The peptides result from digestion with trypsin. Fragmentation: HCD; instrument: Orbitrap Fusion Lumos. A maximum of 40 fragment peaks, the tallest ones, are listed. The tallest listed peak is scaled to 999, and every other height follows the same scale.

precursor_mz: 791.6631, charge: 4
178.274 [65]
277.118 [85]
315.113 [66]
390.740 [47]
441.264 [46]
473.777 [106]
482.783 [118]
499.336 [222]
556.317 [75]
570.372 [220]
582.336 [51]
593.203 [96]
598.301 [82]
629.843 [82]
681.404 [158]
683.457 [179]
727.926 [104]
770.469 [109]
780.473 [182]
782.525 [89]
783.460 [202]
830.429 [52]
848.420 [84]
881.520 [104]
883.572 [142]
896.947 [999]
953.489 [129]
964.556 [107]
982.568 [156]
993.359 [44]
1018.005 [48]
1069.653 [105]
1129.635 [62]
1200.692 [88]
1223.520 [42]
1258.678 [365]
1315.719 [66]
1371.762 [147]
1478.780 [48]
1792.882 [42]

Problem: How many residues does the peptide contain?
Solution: It contains 27 residues.

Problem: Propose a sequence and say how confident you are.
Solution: SIRPQVVTTFELPGC[Carbamidomethyl]YDMWTVIAPVRK - confident

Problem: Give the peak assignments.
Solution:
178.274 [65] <?>
277.118 [85] <internal FE>
315.113 [66] <internal PGC[Carbamidomethyl]>
390.740 [47] <b7²⁺>
441.264 [46] <b8²⁺>
473.777 [106] <?>
482.783 [118] <b9-H2O²⁺>
499.336 [222] <y4>
556.317 [75] <b10-H2O²⁺>
570.372 [220] <y5>
582.336 [51] <b5>
593.203 [96] <internal PGC[Carbamidomethyl]YD>
598.301 [82] <y15³⁺>
629.843 [82] <b11²⁺>
681.404 [158] <b6>
683.457 [179] <y6>
727.926 [104] <?>
770.469 [109] <?>
780.473 [182] <b7>
782.525 [89] <y7>
783.460 [202] <?>
830.429 [52] <?>
848.420 [84] <y14²⁺>
881.520 [104] <b8>
883.572 [142] <y8>
896.947 [999] <y15²⁺>
953.489 [129] <y16²⁺>
964.556 [107] <b9-H2O>
982.568 [156] <b9>
993.359 [44] <?>
1018.005 [48] <y17²⁺>
1069.653 [105] <y9>
1129.635 [62] <b10>
1200.692 [88] <y10>
1223.520 [42] <?>
1258.678 [365] <b11>
1315.719 [66] <y11>
1371.762 [147] <b12>
1478.780 [48] <y12>
1792.882 [42] <y15>